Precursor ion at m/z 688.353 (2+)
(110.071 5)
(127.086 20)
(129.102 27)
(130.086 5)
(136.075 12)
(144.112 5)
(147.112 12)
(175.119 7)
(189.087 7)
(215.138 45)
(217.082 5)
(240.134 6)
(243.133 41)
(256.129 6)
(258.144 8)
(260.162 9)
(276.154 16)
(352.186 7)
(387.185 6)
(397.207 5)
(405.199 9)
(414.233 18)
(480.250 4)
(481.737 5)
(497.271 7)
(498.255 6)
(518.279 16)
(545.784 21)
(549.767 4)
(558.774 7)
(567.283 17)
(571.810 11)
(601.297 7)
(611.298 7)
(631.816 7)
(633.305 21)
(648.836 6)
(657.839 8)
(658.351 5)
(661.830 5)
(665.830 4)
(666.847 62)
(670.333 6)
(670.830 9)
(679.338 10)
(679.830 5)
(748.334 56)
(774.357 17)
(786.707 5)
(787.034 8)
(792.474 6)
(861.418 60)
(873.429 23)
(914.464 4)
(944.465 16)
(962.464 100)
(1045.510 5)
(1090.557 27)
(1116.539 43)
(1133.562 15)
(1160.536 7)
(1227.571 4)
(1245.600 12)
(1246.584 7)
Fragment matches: y1-H2O 129.102 | y1-NH3 130.086 | y1 147.112 | a2 215.138 | b2 243.133 | y2-H2O 258.144 | y2 276.154 | y3-H2O 387.185 | b3-NH3 397.207 | y3 405.199 | b3 414.233 | y8++ 481.737 | b4-H2O 497.271 | b4-NH3 498.255 | y4 518.279 | y9-NH3++ 558.774 | y9++ 567.283 | y5 633.305 | precursor-H2O++ 679.338 | precursor-NH3++ 679.830 | y6 748.334 | y7 861.418 | y8 962.464 | y9-NH3 1116.539 | y9 1133.562
Best candidate: LEK[Carbamyl]TIDDLEEK
Confidence: strong, 90%
Chemical formula: C58H98N14O24
Calculated mass: 1374.6878 Da
Cleavages seen: 9 of 10
Protein's organism: Homo sapiens
Neutral mass: 1374.691 Da

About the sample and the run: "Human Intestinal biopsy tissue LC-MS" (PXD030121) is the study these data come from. Sample organism: Homo sapiens. Sample conditions: material: colon biopsy tissue; clinical group: severe ulcerative colitis; treatment: none (no infliximab history). Cleaved with trypsin. The fragmentation method was HCD, and the measurements were made on Orbitrap Exploris 480.